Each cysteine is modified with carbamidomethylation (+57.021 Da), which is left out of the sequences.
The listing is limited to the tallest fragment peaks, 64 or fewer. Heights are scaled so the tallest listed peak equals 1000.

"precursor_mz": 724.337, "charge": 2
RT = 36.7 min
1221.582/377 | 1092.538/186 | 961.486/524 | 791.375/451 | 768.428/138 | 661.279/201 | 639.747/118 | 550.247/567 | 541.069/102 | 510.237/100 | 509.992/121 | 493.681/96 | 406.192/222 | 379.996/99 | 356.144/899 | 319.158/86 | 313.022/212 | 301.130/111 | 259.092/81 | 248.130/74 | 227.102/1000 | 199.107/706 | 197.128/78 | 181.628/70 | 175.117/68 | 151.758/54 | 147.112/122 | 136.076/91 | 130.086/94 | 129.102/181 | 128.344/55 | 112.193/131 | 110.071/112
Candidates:
* PEEMGLLQGSSGDK: confident
Modified residues: none | Chemical formula: C59H98N16O24S | Theoretical neutral mass: 1446.6661 Da | Cleavages seen: 8 of 13 | Protein: Cell surface glycoprotein MUC18 (MCAM, P43121) | Position in protein: 618-631 | Taxon: Homo sapiens | Order not fixed by the main ion series: P1-E2, G5-L6, L7-Q8, G9-S10, G12-D13
Matched peaks: 129.10 -> y1-H2O; 130.09 -> y1-NH3; 147.11 -> y1; 199.11 -> a2; 227.10 -> b2; 259.09 -> internal EE; 319.16 -> y3; 356.14 -> b3; 406.19 -> y4; 550.25 -> y6; 661.28 -> y7-NH3; 791.38 -> y8; 961.49 -> y10; 1092.54 -> y11; 1221.58 -> y12

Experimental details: Sample source (organism): Homo sapiens. Fragmentation | HCD.